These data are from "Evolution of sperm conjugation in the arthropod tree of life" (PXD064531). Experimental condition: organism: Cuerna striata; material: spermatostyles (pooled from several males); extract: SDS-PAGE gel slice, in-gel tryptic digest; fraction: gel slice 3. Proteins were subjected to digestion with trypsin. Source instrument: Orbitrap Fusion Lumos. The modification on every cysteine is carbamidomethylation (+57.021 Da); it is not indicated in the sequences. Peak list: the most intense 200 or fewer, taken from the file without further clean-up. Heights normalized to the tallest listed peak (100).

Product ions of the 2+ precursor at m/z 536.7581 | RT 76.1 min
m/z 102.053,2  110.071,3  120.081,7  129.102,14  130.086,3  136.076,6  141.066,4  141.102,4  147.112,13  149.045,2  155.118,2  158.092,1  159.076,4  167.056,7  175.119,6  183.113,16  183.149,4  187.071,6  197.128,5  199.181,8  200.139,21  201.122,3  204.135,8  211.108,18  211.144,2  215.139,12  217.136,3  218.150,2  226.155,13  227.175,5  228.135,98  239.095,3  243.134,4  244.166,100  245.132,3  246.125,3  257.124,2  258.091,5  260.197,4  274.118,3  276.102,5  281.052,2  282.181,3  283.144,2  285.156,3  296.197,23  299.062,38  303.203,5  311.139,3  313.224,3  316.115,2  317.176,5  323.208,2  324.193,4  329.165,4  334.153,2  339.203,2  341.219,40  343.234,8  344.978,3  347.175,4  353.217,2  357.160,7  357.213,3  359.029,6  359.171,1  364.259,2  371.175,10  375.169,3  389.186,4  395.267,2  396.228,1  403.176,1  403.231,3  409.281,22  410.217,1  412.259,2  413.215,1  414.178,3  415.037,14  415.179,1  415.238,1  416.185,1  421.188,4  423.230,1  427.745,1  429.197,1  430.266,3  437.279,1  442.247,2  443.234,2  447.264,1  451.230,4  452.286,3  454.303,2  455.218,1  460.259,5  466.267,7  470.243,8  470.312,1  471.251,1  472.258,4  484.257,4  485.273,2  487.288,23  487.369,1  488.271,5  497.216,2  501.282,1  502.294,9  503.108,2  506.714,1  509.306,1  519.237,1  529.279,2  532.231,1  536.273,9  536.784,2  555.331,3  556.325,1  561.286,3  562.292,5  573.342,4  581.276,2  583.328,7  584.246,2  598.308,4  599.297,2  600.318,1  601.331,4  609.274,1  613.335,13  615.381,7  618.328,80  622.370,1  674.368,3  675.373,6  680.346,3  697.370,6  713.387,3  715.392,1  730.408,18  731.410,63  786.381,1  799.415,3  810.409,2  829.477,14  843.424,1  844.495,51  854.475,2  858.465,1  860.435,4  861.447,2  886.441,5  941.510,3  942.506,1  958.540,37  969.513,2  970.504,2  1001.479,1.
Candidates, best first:
#1 ADSWFYVGK (prob. 0.90)
PTMs: none
Chemical formula: C52H69N11O14
Bond coverage: 8 of 8
Observed mass: 1071.502 Da
Order not fixed by the main ion series: none
Annotation: 120.081 is imm(F), 129.102 is y1-H2O, 130.086 is y1-NH3, 136.076 is imm(Y), 147.112 is y1, 159.076 is a2, 187.071 is b2, 204.135 is y2, 303.203 is y3, 466.267 is y4, 613.335 is y5, 799.415 is y6, 886.441 is y7, 1001.479 is y8
Likely interfering peptide: INLLMGSVPK, 2+, precursor 536.32. Ions: 228.135 is b2, 244.166 is y2, 341.219 is b3, 343.234 is y3, 430.266 is y4, 454.303 is b4, 487.288 is y5, 618.328 is y6, 731.410 is y7, 844.495 is y8, 958.540 is y9